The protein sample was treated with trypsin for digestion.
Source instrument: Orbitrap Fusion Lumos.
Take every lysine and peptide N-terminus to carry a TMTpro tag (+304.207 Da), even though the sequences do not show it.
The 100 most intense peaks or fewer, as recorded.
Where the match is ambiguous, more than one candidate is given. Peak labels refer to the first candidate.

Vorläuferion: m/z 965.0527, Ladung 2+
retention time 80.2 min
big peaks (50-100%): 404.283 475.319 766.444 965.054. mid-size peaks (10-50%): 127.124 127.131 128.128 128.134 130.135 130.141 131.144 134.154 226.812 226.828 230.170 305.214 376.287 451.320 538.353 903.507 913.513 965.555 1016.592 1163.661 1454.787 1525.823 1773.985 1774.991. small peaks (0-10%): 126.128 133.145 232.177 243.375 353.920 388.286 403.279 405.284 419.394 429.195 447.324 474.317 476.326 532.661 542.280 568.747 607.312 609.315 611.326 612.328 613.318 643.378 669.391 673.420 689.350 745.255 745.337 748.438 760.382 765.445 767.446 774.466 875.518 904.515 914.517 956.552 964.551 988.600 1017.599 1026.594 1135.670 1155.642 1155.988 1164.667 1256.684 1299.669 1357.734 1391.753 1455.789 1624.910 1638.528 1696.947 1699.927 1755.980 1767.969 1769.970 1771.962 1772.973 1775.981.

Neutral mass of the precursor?
Take the m/z, subtract 1.00728, multiply what remains by 2, and you get 1928.091 Da.

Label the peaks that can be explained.
451.320	y1
538.353	y2
669.391	y3
766.444	y4
913.513	y5
1026.594	y6
1155.642	y7
1256.684	y8
1357.734	y9
1454.787	y10
1525.823	y11
404.283	b1
475.319	b2
673.420	b4
774.466	b5
903.507	b6
1016.592	b7
1163.661	b8
1391.753	b10
748.438	y4-H2O
376.287	a1
447.324	a2
875.518	a6
988.600	a7
1135.670	a8
965.054	precursor^2+
429.195	int(PTTE)
542.280	int(PTTEL)
689.350	int(PTTELF)
305.214	cleaved tag
126.128	reporter ion
127.124	reporter ion
127.131	reporter ion
128.128	reporter ion
128.134	reporter ion
130.135	reporter ion
130.141	reporter ion
131.144	reporter ion
133.145	reporter ion
134.154	reporter ion
405.284	b1 iso1
476.326	b2 iso1
767.446	y4 iso1
904.515	b6 iso1
914.517	y5 iso1
965.555	precursor^2+ iso1
1017.599	b7 iso1
1164.667	b8 iso1
1455.789	y10 iso1

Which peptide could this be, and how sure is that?
VAPTTELFPMSK
Confidence in the match: 0.99
Also possible: nothing close

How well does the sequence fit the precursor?
The calculated m/z is 965.0542, so the error is -1.5 ppm.

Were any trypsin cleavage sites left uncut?
There are none.